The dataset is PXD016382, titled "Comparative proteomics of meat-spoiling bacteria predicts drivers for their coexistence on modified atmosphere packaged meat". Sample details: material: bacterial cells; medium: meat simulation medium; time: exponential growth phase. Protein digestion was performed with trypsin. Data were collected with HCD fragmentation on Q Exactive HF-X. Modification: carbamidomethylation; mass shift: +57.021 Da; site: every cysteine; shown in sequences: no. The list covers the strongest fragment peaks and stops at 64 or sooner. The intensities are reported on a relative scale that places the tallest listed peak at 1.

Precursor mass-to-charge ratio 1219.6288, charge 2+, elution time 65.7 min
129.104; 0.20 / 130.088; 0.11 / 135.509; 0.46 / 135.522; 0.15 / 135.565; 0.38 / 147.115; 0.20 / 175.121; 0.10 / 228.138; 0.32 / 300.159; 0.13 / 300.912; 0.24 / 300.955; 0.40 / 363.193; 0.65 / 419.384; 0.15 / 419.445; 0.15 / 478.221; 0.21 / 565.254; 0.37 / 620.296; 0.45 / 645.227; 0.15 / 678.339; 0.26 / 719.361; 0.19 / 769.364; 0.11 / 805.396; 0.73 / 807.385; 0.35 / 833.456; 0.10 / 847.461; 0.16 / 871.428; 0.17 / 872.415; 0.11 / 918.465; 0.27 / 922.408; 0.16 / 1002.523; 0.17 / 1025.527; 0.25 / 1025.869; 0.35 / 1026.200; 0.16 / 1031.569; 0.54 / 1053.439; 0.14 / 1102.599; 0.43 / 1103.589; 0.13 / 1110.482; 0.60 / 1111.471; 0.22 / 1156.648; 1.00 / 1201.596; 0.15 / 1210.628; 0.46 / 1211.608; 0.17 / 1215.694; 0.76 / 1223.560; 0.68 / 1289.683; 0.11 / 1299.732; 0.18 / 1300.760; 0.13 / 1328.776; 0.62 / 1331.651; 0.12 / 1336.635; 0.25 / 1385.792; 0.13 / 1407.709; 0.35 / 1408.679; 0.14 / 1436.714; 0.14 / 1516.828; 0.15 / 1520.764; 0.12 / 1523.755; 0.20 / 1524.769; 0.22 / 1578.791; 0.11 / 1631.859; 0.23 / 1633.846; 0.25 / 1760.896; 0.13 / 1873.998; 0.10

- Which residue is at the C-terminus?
  That is lysine (K).

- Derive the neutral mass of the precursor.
  The neutral mass is 2437.243 Da, from (m/z − 1.00728) × 2.

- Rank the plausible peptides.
  YRELQDIIAILGMDELSDSEK
Confidence: near certain

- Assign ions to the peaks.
  147.12 -> y1 +K, 363.19 -> y3 +SE, 478.22 -> y4 +D, 565.25 -> y5 +S, 678.34 -> y6 +L, 807.39 -> y7 +E, 922.41 -> y8 +D, 1053.44 -> y9 +M, 1110.48 -> y10 +G, 1223.56 -> y11 +L, 1336.64 -> y12 +I, 1407.71 -> y13 +A, 1520.76 -> y14 +I, 1633.85 -> y15 +I, 805.40 -> b6, 918.47 -> b7 +I, 1031.57 -> b8 +I, 1102.60 -> b9 +A, 1215.69 -> b10 +I, 1328.78 -> b11 +L, 1385.79 -> b12 +G, 1516.83 -> b13 +M, 1631.86 -> b14 +D, 1760.90 -> b15 +E, 1874.00 -> b16 +L, 129.10 -> y1-18, 130.09 -> y1-17, 1210.63 -> parent-18^2+

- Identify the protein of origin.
  ATP synthase subunit beta (atpD, A0AAW9JY46, Carnobacterium maltaromaticum), residues 381 to 401.

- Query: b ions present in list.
  b6, b7, b8, b9, b10, b11, b12, b13, b14, b15 and b16.

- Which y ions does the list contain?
  y1, y3, y4, y5, y6, y7, y8, y9, y10, y11, y12, y13, y14 and y15.